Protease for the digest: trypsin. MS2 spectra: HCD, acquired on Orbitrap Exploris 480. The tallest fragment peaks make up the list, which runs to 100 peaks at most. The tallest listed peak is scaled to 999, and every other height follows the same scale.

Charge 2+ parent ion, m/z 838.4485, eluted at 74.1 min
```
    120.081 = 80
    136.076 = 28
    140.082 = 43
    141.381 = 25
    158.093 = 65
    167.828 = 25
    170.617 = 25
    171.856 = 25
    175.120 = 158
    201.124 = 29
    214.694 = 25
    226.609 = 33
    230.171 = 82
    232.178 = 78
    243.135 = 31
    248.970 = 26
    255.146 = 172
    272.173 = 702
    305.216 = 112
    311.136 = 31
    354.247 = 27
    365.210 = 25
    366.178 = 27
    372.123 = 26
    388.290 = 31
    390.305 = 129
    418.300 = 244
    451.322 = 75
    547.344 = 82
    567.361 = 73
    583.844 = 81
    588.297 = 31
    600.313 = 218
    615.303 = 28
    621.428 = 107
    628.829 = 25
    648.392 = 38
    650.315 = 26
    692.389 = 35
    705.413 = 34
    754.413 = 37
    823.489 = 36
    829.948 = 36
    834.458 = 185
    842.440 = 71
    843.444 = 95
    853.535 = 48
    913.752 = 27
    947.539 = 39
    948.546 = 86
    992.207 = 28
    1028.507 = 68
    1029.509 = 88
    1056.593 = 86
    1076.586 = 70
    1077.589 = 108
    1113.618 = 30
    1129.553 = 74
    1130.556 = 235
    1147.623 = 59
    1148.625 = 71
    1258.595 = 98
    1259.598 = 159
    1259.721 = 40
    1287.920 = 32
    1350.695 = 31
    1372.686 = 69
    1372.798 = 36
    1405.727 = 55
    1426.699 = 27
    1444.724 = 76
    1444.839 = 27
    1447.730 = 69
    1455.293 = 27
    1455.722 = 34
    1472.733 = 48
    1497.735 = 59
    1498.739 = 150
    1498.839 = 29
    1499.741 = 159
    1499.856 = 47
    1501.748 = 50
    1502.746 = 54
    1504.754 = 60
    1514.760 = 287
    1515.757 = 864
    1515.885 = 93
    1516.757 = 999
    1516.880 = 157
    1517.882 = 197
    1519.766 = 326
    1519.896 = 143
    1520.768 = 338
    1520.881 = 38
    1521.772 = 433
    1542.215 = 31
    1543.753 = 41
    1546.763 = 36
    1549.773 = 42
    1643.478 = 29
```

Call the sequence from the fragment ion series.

Since the precursor at m/z 838.4485 has charge 2+, its neutral mass is 1674.882 Da.

From a start of water plus a proton (19.018), the y ions read from the C-terminal end:
y1 175.120: +156.102 = R
y2 272.173: +97.053 = P
y? 600.313: +328.140 = a gap, not read here
y? 842.440: +242.127 = a gap that could be E + L/I
y? 1028.507: +186.067 = a gap that could be W, or A + D, or E + G
y? 1129.553: +101.046 = T
y? 1258.595: +129.042 = E
What is left from the last y ion to MH+: 417.29 = L/I with the terminal +304.21

b-ion ladder, read starting at the N-terminus, from a single proton (1.007):
b1 418.300: +417.293 = L/I with the terminal +304.21
b2 547.344: +129.044 = E
b3 648.392: +101.048 = T
b4 705.413: +57.021 = G
b5 834.458: +129.045 = E
b6 947.539: +113.081 = L/I
b7 1076.586: +129.047 = E
b8 1147.623: +71.037 = A

b 1147.623 plus y 272.173 differs from the neutral mass plus two protons by 257.10 = a gap that could be A + W, or E + Q

Together the steps give (tmtpro)-LETGELEA(257.10 Da)PR, with each open stretch written as its mass. L stands for leucine or isoleucine, which have the same mass.

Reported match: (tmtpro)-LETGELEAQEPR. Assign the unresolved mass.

257.10 = QE (calculated 257.101)
The whole peptide comes to 1674.875 Da, against 1674.882 measured.

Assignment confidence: confident, 99%
Fragment matches: {"158.09": "y1-17", "175.12": "y1", "255.15": "y2-17", "272.17": "y2", "305.22": "cleaved tag", "390.31": "a1", "418.30": "b1", "547.34": "b2", "600.31": "y5", "648.39": "b3", "705.41": "b4", "834.46": "b5", "842.44": "y7", "947.54": "b6", "1028.51": "y9", "1029.51": "y9+i", "1076.59": "b7", "1129.55": "y10", "1147.62": "b8", "1148.63": "b8+i", "1258.60": "y11"}